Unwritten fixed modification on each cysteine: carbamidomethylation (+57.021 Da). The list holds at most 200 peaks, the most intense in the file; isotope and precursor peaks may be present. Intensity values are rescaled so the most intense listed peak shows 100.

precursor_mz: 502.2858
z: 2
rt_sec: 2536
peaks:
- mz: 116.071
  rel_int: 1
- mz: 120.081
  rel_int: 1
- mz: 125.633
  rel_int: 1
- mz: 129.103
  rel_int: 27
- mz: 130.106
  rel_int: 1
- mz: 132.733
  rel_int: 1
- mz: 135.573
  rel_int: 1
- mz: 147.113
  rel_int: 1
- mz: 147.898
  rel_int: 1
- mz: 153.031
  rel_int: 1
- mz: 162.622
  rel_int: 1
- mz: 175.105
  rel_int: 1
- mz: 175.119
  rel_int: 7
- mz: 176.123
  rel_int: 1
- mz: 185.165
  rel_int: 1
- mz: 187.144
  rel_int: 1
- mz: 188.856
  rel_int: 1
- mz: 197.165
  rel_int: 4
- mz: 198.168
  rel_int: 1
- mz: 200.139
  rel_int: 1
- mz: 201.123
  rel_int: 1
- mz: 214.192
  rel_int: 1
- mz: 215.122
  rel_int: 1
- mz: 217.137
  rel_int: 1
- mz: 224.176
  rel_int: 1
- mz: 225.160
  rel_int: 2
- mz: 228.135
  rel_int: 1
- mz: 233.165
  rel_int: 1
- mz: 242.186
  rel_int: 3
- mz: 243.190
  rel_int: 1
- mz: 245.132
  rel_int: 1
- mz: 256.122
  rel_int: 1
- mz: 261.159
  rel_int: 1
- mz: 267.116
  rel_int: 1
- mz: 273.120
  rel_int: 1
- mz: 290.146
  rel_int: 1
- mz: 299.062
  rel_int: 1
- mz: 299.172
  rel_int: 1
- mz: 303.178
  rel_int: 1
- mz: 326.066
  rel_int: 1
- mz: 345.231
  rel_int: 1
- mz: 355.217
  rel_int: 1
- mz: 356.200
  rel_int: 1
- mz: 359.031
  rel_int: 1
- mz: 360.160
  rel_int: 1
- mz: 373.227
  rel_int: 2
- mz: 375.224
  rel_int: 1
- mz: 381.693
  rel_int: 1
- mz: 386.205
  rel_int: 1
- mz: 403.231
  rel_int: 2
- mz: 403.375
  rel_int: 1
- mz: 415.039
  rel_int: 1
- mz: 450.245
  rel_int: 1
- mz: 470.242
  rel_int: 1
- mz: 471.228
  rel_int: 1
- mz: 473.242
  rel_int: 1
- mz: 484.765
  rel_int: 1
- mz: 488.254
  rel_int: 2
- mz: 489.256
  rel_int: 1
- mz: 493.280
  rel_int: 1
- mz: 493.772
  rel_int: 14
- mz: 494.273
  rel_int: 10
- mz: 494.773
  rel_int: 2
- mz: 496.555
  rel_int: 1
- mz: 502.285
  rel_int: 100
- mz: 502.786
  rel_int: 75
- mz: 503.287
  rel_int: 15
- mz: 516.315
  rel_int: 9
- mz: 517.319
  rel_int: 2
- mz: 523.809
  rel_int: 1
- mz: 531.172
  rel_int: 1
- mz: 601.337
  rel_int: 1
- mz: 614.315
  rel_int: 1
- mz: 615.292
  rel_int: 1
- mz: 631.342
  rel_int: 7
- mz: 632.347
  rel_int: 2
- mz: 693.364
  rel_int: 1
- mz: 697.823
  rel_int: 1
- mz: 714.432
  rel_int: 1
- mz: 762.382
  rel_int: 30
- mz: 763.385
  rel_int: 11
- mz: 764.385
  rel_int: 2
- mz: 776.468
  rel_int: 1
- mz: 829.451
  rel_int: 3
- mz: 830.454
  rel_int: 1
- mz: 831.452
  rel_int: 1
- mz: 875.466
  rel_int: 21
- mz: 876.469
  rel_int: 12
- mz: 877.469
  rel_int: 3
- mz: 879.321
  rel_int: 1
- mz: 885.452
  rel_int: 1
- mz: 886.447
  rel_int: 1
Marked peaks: 175.12 y1 | 176.12 y1 isotope | 214.19 a2 | 217.14 int(LM-CO) | 224.18 b2-H2O | 225.16 b2-NH3 | 242.19 b2 | 243.19 b2 isotope | 245.13 int(LM) | 273.12 y2-NH3 | 290.15 y2 | 345.23 a3 | 355.22 b3-H2O | 356.20 b3-NH3 | 360.16 int(LMD) | 373.23 b3 | 381.69 y6^2+ | 386.21 y3-NH3 | 403.23 y3 | 470.24 b4-H2O | 471.23 b4-NH3 | 473.24 int(LMDL) | 488.25 b4 | 489.26 b4 isotope | 493.28 parent-H2O^2+ | 493.77 parent-NH3^2+ | 494.27 parent-NH3^2+ isotope | 494.77 parent-NH3^2+ 2nd isotope | 502.29 parent^2+ | 502.79 parent^2+ isotope | 503.29 parent^2+ 2nd isotope | 516.32 y4 | 517.32 y4 isotope | 601.34 b5 | 614.32 y5-NH3 | 631.34 y5 | 632.35 y5 isotope | 762.38 y6 | 763.39 y6 isotope | 764.39 y6 2nd isotope | 829.45 b7 | 830.45 b7 isotope | 831.45 b7 2nd isotope | 875.47 y7 | 876.47 y7 isotope | 877.47 y7 2nd isotope
Best match: KLMDLLDR, confident
Mods: none
Chemical formula: C43H78N12O13S
Precursor error: +3.8 ppm
Explained intensity: 88%
Precursor neutral mass: 1002.557 Da
Order taken from the database: none

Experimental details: The sample analysed here came from Homo sapiens. The technique used to fragment the peptides was HCD.